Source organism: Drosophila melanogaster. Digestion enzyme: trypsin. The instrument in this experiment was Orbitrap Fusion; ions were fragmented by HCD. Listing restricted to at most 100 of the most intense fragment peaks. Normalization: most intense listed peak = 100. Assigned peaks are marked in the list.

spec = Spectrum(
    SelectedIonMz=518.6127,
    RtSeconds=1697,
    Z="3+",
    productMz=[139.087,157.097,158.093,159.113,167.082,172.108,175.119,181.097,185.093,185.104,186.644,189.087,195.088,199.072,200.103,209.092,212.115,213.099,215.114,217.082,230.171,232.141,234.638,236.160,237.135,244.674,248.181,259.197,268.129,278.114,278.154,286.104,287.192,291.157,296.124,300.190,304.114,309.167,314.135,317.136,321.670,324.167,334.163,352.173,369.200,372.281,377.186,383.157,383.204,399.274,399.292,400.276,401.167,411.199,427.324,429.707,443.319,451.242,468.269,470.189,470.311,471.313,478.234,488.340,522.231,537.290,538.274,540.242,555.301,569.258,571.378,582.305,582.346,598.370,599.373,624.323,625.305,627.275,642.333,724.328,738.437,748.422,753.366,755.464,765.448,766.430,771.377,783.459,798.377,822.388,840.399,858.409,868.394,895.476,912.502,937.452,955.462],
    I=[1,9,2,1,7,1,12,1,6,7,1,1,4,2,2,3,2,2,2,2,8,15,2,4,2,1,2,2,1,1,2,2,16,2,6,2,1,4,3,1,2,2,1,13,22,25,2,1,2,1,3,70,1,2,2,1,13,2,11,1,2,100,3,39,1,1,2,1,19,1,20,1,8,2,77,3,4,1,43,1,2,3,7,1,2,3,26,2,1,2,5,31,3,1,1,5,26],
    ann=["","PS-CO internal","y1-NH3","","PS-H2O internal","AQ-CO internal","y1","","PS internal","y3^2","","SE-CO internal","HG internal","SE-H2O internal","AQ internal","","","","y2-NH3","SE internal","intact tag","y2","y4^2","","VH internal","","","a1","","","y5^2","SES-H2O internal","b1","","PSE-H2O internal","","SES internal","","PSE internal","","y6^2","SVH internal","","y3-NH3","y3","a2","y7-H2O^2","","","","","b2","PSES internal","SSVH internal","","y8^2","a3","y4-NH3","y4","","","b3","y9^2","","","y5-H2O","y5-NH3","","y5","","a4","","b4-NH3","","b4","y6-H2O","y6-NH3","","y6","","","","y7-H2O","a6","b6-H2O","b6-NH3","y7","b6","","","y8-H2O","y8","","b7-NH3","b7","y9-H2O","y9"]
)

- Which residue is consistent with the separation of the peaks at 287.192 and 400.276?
  The spacing of 113.084 matches leucine or isoleucine (L/I), whose residue mass is 113.084.

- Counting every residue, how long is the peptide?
  Number of residues: 13.

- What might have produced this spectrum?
  [TMT6plex]-GIAQPSESSVHGR - near certain

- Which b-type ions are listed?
  b1, b2, b3, b4, b6 and b7.

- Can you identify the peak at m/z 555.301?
  m/z 555.301: y5, the last 5 residues (SVHGR), charge 1+.

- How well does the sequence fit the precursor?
  The calculated m/z comes out at 518.6126, for an error of +0.1 ppm.